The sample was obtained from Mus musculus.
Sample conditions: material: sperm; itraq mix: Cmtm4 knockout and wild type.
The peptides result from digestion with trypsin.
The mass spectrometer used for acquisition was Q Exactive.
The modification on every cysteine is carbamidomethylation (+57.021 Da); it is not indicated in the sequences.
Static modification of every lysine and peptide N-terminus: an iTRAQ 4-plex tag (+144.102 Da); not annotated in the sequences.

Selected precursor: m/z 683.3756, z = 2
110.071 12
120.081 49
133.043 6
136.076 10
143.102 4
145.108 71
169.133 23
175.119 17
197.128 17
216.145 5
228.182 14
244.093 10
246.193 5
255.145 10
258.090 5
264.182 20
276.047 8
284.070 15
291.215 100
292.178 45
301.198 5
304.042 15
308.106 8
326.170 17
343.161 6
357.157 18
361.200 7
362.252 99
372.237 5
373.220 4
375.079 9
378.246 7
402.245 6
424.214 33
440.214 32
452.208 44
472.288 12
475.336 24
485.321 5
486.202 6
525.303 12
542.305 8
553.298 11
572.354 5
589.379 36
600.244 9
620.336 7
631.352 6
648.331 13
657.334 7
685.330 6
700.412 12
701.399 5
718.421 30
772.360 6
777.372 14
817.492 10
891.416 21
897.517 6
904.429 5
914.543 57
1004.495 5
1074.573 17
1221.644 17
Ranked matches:
1. FCPVENIAK [99%]
Modified residues: only the fixed ones | Elemental formula: C56[13C]6H100N14[15N]2O16S | Calculated mass: 1364.7366 Da | Precursor error: +0.0 ppm | Share of listed intensity explained: 77% | Cleavages seen: 8 of 8 | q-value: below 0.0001 | Species: Mus musculus | Precursor neutral mass: 1364.737 Da | Stretches of unproven order: none
Assignments:
- imm. F, 120.081
- imm. C(cam), 133.043
- tag ion, 145.108
- int(PV-CO), 169.133
- int(PV), 197.128
- int(EN), 244.093
- int(CP), 258.090
- a1, 264.182
- y1, 291.215
- b1, 292.178
- int(PVE), 326.170
- int(VEN), 343.161
- int(CPV), 357.157
- y2, 362.252
- a2, 424.214
- int(PVEN), 440.214
- b2, 452.208
- y3, 475.336
- int(CPVE), 486.202
- int(PVENI), 553.298
- y4-NH3, 572.354
- y4, 589.379
- a4, 620.336
- b4, 648.331
- y5-H2O, 700.412
- y5-NH3, 701.399
- y5, 718.421
- b5, 777.372
- y6, 817.492
- b6, 891.416
- y7-NH3, 897.517
- y7, 914.543
- b7, 1004.495
- y8, 1074.573